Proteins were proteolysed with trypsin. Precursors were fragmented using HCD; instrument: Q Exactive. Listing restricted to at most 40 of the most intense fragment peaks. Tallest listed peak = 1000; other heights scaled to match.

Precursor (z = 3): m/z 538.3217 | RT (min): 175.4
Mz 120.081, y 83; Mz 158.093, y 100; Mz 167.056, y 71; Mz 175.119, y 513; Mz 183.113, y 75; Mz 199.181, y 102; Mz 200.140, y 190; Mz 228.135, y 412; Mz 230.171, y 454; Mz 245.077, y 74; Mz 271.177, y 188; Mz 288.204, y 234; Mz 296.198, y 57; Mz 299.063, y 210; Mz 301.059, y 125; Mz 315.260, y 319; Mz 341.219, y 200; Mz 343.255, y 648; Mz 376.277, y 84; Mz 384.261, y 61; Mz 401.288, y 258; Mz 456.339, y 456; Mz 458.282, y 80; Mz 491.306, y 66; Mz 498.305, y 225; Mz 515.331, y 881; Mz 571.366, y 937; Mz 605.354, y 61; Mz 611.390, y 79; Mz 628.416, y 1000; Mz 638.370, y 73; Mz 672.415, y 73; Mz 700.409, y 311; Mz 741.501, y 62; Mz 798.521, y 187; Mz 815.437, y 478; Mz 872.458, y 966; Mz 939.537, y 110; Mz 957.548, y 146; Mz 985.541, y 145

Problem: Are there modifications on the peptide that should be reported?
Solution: Yes, the peptide is modified: a TMT 6/10/11-plex tag on the N-terminus.

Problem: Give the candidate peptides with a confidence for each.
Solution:
  [+229.1629]-IIDEDGLLNLIR	near certain

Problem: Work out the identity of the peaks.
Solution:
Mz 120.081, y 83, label none; Mz 158.093, y 100, label y1-NH3; Mz 167.056, y 71, label none; Mz 175.119, y 513, label y1; Mz 183.113, y 75, label none; Mz 199.181, y 102, label none; Mz 200.140, y 190, label internal LN-CO; Mz 228.135, y 412, label internal LN; Mz 230.171, y 454, label cleaved tag; Mz 245.077, y 74, label internal DE; Mz 271.177, y 188, label y2-NH3; Mz 288.204, y 234, label y2; Mz 296.198, y 57, label none; Mz 299.063, y 210, label none; Mz 301.059, y 125, label none; Mz 315.260, y 319, label a1; Mz 341.219, y 200, label internal LLN; Mz 343.255, y 648, label b1; Mz 376.277, y 84, label none; Mz 384.261, y 61, label y3-NH3; Mz 401.288, y 258, label y3; Mz 456.339, y 456, label b2; Mz 458.282, y 80, label none; Mz 491.306, y 66, label none; Mz 498.305, y 225, label y4-NH3; Mz 515.331, y 881, label y4; Mz 571.366, y 937, label b3; Mz 605.354, y 61, label none; Mz 611.390, y 79, label y5-NH3; Mz 628.416, y 1000, label y5; Mz 638.370, y 73, label none; Mz 672.415, y 73, label a4; Mz 700.409, y 311, label b4; Mz 741.501, y 62, label y6; Mz 798.521, y 187, label y7; Mz 815.437, y 478, label b5; Mz 872.458, y 966, label b6; Mz 939.537, y 110, label none; Mz 957.548, y 146, label a7; Mz 985.541, y 145, label b7

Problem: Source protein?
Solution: Replication factor C subunit 1 (RFC1, P35251), residues 469 to 480.